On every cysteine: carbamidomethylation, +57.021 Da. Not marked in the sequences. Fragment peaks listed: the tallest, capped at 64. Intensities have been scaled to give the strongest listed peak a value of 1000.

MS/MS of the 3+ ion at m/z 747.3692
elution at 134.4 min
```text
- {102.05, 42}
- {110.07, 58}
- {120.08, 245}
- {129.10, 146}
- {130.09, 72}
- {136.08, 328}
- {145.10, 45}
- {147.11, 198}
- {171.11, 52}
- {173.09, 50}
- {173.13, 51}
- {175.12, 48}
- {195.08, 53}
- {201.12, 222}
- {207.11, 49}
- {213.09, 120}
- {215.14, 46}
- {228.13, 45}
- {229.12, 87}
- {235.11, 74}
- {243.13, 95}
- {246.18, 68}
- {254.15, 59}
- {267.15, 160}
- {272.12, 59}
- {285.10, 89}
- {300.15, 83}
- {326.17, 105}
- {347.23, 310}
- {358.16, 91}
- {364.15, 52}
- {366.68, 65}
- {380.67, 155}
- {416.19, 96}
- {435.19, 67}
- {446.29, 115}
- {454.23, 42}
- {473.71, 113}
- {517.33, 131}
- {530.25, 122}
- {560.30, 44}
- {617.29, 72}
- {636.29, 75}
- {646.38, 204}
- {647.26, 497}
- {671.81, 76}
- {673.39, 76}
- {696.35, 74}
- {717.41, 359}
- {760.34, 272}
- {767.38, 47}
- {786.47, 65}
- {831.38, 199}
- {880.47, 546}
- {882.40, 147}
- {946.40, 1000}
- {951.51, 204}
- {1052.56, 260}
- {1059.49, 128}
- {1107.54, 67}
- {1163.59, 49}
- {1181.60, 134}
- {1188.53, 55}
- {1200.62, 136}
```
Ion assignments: 147.11 (y1+), 246.18 (y2+), 347.23 (y3+), 446.29 (y4+), 517.33 (y5+), 646.38 (y6+), 717.41 (y7+), 880.47 (y8+), 951.51 (y9+), 1052.56 (y10+), 1181.60 (y11+), 285.10 (b2+), 647.26 (b5+), 760.34 (b6+), 380.67 (b6++), 831.38 (b7+), 416.19 (b7++), 946.40 (b8+), 473.71 (b8++), 1059.49 (b9+), 530.25 (b9++), 1188.53 (b10+), 129.10 (y1-H2O+), 130.09 (y1-NH3+), 215.14 (y4-NH3++), 1163.59 (y11-H2O+), 696.35 (y13-H2O++), 767.38 (b7-CH4SO+), 882.40 (b8-CH4SO+), 636.29 (b11-H2O++), 671.81 (b12-H2O++), 145.10 (internal TA-CO), 171.11 (internal AV), 173.09 (internal TA), 173.13 (internal VT-CO), 201.12 (internal VT), 207.11 (internal AY-CO), 228.13 (internal NL), 229.12 (internal DI), 235.11 (internal AY), 243.13 (internal IE), 272.12 (internal AEA), 300.15 (internal LAD), 358.16 (internal DIE), 364.15 (internal YAE), 435.19 (internal AYAE), 102.05 (imm(E)), 110.07 (imm(H)), 120.08 (imm(F)), 136.08 (imm(Y))
Putative IDs:
* HM(ox)FTNLADIETAYAEAVTVK	very strong
Monoisotopic mass: 2239.0831 Da
Matched intensity: 88%
Bonds covered: 16 of 19
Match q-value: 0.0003

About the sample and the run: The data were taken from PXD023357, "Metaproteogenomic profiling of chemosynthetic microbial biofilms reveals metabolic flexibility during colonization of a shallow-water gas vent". The sample: organism: microbial mat metagenome (Epsilon- and Gammaproteobacteria); material: filamentous microbial biofilm; setting: shallow-water marine gas vent, about 3 m depth; extract: total protein, Laemmli buffer and urea, in-gel trypsin digest; method: label-free nanoLC-MS/MS, C18, Q Exactive HF, data-dependent acquisition. Proteolysis: trypsin.